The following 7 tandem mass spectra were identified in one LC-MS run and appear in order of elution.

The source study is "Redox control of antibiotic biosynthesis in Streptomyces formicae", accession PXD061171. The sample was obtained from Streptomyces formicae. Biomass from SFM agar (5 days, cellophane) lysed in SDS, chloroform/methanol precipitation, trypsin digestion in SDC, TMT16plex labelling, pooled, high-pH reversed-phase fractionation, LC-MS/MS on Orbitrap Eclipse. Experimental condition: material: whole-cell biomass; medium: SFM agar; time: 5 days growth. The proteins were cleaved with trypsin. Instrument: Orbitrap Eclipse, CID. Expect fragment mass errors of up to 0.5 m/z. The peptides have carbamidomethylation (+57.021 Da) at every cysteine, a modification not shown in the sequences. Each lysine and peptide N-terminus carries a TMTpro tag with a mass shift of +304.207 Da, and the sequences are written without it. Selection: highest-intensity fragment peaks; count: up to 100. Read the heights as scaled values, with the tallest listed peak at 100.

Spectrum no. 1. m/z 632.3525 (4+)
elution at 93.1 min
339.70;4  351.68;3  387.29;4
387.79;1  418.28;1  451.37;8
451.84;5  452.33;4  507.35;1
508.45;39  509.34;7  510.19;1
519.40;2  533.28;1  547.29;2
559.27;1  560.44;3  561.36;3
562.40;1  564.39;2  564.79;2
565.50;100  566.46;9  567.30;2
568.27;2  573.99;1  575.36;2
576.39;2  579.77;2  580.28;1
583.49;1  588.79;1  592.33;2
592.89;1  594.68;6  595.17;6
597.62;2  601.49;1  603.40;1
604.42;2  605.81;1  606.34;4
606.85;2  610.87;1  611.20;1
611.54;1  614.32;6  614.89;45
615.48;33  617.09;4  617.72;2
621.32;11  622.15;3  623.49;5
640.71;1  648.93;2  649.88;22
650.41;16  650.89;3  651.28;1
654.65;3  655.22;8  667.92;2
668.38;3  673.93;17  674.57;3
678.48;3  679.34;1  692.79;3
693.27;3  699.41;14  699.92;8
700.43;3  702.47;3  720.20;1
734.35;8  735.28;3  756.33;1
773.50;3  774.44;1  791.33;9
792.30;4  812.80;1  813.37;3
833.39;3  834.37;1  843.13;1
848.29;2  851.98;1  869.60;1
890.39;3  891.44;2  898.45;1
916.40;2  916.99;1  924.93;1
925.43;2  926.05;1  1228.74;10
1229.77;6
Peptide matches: {"IAAAAAENLVPCSFELGGK": "99%"}
Calculated monoisotopic mass: 2525.3809 Da | Matched intensity: 50% | Taxon: Streptomyces formicae
What each peak is: y1 (451.37); y2 (508.45); y2 iso1 (509.34); b3 (560.44); y3 or b9++ (565.50); b10++ (614.89); y9++ (649.88); y4 (678.48); y4 iso1 (679.34); y10++ (699.41); b5 (702.47); b12-H2O++ (734.35); b6 (773.50); b6 iso1 (774.44); b10 (1228.74); b10 iso1 (1229.77)

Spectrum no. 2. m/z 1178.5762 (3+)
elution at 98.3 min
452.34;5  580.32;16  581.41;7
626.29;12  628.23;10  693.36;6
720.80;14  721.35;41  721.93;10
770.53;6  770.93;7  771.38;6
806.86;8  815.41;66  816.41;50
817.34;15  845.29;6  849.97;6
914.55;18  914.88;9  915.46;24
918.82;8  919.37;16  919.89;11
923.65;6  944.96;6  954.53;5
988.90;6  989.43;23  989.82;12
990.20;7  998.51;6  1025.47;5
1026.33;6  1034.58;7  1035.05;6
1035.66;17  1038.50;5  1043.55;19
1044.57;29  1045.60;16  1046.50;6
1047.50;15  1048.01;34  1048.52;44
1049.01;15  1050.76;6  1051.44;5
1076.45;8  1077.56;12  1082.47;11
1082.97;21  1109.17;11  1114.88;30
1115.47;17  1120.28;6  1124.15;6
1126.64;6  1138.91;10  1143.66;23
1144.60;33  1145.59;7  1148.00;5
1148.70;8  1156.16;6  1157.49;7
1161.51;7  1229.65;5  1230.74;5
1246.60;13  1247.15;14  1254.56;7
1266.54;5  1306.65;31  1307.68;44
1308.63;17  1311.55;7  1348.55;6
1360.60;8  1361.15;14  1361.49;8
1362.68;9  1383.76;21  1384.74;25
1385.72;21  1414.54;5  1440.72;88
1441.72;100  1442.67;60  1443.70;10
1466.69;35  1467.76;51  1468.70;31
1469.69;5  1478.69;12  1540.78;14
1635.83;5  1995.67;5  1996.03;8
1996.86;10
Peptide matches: {"FGAPYGFVYCPADSSAVGPGWEVPVEEVSR": "90%"}
Calculated monoisotopic mass: 3532.6934 Da | Matched intensity: 32% | Taxon: Streptomyces formicae
What each peak is: b1 (452.34); b3 (580.32); b3 iso1 (581.41); y13++ (721.35); y14++ (770.53); y7 (815.41); y8 (914.55); b16-H2O++ or b16-NH3++ (989.43); y20++ (1034.58); b17-H2O++ (1038.50); y9 (1043.55); b7 (1044.57); b7 iso1 (1045.60); b17++ (1047.50); b18++ (1076.45); y21++ (1114.88); b8 (1143.66); y10 (1229.65); b9 (1306.65); b23++ (1360.60); y12 (1383.76); y13 (1440.72); b10 (1466.69)

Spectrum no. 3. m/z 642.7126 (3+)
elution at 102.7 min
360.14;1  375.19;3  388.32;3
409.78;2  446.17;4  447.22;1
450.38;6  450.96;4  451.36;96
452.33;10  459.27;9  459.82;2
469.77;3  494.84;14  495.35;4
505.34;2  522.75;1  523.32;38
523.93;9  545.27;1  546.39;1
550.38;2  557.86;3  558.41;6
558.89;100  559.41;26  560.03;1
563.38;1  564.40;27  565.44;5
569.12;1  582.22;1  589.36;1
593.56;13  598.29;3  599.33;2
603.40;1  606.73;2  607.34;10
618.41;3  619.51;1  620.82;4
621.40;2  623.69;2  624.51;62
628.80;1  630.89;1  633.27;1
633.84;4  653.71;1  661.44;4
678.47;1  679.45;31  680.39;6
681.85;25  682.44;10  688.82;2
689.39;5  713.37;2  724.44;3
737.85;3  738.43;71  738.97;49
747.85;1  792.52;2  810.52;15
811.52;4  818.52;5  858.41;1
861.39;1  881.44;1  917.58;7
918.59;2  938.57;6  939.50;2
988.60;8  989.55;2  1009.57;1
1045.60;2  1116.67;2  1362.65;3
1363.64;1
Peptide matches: {"SLIAEVAGAMDIK": "99%"}
Calculated monoisotopic mass: 1925.1153 Da | Matched intensity: 73% | Taxon: Streptomyces formicae
What each peak is: b6-H2O++ (450.38); y1 (451.36); y1 iso1 (452.33); b6++ (459.27); y6++ (469.77); b7++ (494.84); b8++ (523.32); b9++ (558.89); y2 (564.40); y2 iso1 (565.44); b3 (618.41); b3 iso1 (619.51); b10++ (624.51); y3 (679.45); y3 iso1 (680.39); b11++ (681.85); b4 (689.39); b12++ (738.43); y4-H2O (792.52); y4 (810.52); y4 iso1 (811.52); b5 (818.52); b6 (917.58); b6 iso1 (918.59); y6 (938.57); y6 iso1 (939.50); b7 (988.60); b7 iso1 (989.55); y7 (1009.57); b8 (1045.60); b9 (1116.67); b11 (1362.65); b11 iso1 (1363.64)

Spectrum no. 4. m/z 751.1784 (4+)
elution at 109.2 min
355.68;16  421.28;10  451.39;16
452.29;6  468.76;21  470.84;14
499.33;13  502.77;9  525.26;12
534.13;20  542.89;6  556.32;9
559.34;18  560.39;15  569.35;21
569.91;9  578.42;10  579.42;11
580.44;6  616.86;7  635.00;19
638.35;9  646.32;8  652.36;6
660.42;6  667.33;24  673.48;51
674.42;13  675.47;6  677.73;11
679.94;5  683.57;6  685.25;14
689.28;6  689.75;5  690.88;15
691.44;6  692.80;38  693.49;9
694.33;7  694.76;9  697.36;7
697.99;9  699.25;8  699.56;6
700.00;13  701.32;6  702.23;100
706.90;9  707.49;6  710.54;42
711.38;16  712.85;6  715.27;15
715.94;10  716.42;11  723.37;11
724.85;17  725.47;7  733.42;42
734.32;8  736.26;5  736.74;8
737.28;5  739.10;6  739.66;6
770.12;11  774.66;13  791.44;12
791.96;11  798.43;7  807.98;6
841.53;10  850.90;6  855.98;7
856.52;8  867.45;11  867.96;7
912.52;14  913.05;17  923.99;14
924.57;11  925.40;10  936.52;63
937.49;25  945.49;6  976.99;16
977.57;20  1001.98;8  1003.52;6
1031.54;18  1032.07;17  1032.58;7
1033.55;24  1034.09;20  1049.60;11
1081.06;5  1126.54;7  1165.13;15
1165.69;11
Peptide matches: {"AAILPAVGSALEIAEIELPEPGPGQVR": "99%"}
Calculated monoisotopic mass: 3000.6820 Da | Matched intensity: 25% | Taxon: Streptomyces formicae
What each peak is: y5 (556.32); b4 (673.48); b4 iso1 (674.42); y7 (710.54); y7 iso1 (711.38); b14++ (791.44); b6 (841.53); b15++ (855.98); y16++ (867.45); y17++ (923.99); y9 (936.52); y9 iso1 (937.49); y20++ or y10-H2O (1031.54); b18++ (1033.55); y10 (1049.60); y21++ (1081.06); y23++ (1165.13)

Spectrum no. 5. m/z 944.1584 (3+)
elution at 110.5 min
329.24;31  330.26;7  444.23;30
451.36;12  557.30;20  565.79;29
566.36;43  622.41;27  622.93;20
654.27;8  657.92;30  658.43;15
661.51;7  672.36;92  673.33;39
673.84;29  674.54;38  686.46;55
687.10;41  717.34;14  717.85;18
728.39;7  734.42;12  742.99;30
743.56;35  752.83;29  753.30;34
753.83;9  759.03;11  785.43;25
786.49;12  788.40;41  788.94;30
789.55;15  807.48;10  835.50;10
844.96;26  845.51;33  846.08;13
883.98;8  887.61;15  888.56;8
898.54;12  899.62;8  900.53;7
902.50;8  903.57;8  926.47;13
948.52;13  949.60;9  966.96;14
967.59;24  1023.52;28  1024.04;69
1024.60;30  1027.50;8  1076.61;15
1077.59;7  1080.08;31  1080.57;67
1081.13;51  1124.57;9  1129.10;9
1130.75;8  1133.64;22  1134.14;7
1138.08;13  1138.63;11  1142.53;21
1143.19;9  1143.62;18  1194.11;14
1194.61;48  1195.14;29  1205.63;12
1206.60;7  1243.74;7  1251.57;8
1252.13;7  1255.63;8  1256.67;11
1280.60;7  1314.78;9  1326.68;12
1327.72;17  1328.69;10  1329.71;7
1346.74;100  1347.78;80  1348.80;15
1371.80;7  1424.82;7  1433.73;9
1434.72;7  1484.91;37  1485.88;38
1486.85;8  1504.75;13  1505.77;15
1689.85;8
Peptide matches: {"GTAAETLGAEDLAALDELLDIDGPR": "90%"}
Calculated monoisotopic mass: 2829.4568 Da | Matched intensity: 36% | Taxon: Streptomyces formicae
What each peak is: y3 (329.24); y4 (444.23); y5 (557.30); y6-H2O (654.27); y6 (672.36); y6 iso1 (673.33); b12++ (717.85); b5 (734.42); b13++ (753.30); y7 (785.43); y7 iso1 (786.49); b14++ (788.40); a6 (807.48); b6 (835.50); b15++ (844.96); y8 (898.54); y8 iso1 (899.62); b16++ (902.50); b7 (948.52); b7 iso1 (949.60); b17++ (966.96); b18++ (1023.52); y9 (1027.50); b9 (1076.61); b9 iso1 (1077.59); b19++ (1080.57); y10-H2O (1124.57); b20++ (1138.08); y10 (1142.53); b21++ (1194.61); b10 (1205.63); b10 iso1 (1206.60); b22++ (1251.57); y11 (1255.63); y12 (1326.68); b12 (1433.73); b12 iso1 (1434.72); b13 (1504.75)

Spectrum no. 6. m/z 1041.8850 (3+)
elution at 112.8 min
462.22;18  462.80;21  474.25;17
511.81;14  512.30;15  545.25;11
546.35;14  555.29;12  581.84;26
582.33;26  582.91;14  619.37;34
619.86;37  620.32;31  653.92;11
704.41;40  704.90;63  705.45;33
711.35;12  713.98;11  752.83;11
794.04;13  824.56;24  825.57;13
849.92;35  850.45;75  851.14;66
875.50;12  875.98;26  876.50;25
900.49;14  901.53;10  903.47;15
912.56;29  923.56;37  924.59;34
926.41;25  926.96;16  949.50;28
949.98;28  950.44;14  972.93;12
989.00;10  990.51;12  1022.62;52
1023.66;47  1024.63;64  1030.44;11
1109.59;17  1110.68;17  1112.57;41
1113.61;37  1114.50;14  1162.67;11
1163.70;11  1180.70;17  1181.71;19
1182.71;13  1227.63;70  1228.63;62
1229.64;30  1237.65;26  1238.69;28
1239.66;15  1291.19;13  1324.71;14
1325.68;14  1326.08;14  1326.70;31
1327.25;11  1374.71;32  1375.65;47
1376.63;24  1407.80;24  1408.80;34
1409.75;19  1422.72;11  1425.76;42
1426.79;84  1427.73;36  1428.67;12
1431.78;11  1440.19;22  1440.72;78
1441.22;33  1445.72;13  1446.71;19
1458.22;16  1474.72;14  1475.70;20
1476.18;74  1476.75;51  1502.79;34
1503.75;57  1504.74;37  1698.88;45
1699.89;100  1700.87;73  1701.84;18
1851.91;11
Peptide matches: {"VFCLVVSAGSTPVGAFDPIDELADIAR": "99%"}
Calculated monoisotopic mass: 3122.6283 Da | Matched intensity: 25% | Taxon: Streptomyces formicae
What each peak is: y4 (474.25); y5 (545.25); b3 (711.35); b4 (824.56); b4 iso1 (825.57); y16++ (849.92); b15++ (875.50); y17++ (900.49); b5 (923.56); b16++ (949.50); b6 (1022.62); b7 (1109.59); y10 (1112.57); b8-H2O (1162.67); b8 (1180.70); y11 (1227.63); y11 iso1 (1228.63); b9 (1237.65); b10 (1324.71); b23++ (1325.68); y12 (1374.71); b11-H2O (1407.80); b11 (1425.76); y13 (1445.72); y14 (1502.79); y16 (1698.88)

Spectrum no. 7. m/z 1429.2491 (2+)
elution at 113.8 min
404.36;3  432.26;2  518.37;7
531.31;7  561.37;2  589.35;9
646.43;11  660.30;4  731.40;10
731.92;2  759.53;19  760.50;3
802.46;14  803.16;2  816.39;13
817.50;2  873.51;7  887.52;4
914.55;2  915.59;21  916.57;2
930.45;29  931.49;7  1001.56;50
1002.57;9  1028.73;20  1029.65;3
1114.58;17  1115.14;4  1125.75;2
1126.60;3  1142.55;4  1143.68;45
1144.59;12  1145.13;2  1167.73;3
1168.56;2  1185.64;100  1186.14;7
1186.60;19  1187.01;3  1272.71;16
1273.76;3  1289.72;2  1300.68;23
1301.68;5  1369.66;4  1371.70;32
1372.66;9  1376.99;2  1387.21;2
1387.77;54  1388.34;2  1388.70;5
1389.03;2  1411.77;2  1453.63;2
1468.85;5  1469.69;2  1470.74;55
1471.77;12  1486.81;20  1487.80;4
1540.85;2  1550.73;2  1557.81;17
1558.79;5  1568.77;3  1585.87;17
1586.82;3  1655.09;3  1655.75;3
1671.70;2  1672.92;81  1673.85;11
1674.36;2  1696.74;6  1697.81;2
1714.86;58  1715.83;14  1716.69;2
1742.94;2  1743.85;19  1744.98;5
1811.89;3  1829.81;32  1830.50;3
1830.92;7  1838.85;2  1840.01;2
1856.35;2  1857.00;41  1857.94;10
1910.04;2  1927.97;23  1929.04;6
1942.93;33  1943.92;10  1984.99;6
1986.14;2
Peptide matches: {"VNAGLGVLDEDVADAIAGAAAEVAEGR": "99%"}
Calculated monoisotopic mass: 2856.4790 Da | Matched intensity: 91% | Taxon: Streptomyces formicae
What each peak is: b1 (404.36); y4 (432.26); b2 (518.37); y5 (531.31); a3 (561.37); b3 (589.35); b4 (646.43); y6 (660.30); y7 (731.40); b5 (759.53); b5 iso1 (760.50); y8 (802.46); b6 (816.39); b6 iso1 (817.50); y9 (873.51); a7 (887.52); b7 (915.59); b7 iso1 (916.57); y10 (930.45); y10 iso1 (931.49); y11 (1001.56); y11 iso1 (1002.57); b8 (1028.73); b8 iso1 (1029.65); y12 (1114.58); b9-H2O (1125.75); b9 (1143.68); b9 iso1 (1144.59); y13-H2O (1167.73); y13 (1185.64); b10 (1272.71); b10 iso1 (1273.76); y14 (1300.68); y14 iso1 (1301.68); b11-H2O (1369.66); y15 (1371.70); y15 iso1 (1372.66); b11 (1387.77); b12-H2O (1468.85); y16 (1470.74); y16 iso1 (1471.77); b12 (1486.81); b12 iso1 (1487.80); b13-NH3 (1540.85); b13 (1557.81); b13 iso1 (1558.79); y17-NH3 (1568.77); y17 (1585.87); y17 iso1 (1586.82); b14 (1672.92); b14 iso1 (1673.85); y18-H2O (1696.74); y18 (1714.86); y18 iso1 (1715.83); b15 (1743.85); b15 iso1 (1744.98); y19-H2O (1811.89); y19 (1829.81); b16 (1857.00); b16 iso1 (1857.94); b17-H2O (1910.04); b17 (1927.97); b17 iso1 (1929.04); y20 (1942.93); y20 iso1 (1943.92); b18 (1984.99); b18 iso1 (1986.14)